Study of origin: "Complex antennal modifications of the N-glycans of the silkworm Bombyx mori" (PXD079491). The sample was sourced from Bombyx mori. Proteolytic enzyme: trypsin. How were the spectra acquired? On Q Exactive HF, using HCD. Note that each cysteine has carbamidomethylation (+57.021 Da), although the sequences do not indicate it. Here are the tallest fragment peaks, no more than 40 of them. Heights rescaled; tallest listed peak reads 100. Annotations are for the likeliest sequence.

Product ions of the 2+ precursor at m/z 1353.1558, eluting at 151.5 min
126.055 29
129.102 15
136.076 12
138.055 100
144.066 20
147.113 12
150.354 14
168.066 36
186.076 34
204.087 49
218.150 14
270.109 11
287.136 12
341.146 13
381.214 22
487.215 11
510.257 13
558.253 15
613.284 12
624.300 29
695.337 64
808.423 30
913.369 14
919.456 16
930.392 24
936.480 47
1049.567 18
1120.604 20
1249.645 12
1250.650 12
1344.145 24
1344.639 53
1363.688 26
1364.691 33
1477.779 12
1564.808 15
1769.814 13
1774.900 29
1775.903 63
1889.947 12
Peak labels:
y1 +K: 147.113
y2 +A: 218.150
y3 +Y: 381.214
y4 +E: 510.257
y5 +N: 624.300
y6 +A: 695.337
y7 +I: 808.423
y8 +Q: 936.480
y9 +I: 1049.567
y10 +A: 1120.604
y11 +E: 1249.645
b5: 487.215
b6 +A: 558.253
b10: 930.392
y1-H2O: 129.102
y8-NH3: 919.456
b3-H2O: 270.109
b4-H2O: 341.146
b10-NH3: 913.369
prec-H2O++: 1344.145
SAQ internal: 287.136
imm Y: 136.076
y11 isotope: 1250.650
prec-H2O++ isotope: 1344.639
Interpretation: AESAQASGNNPNSLN[Deamidated]EAIQIANEYAK (prob. 0.55); AESAQASGNNPNSLNEAIQIANEYAK with an M+1 precursor (prob. 0.25); AESAQASGNNPN[Deamidated]SLNEAIQIANEYAK (prob. 0.10)
Species: Bombyx mori; Precursor neutral mass: 2704.297 Da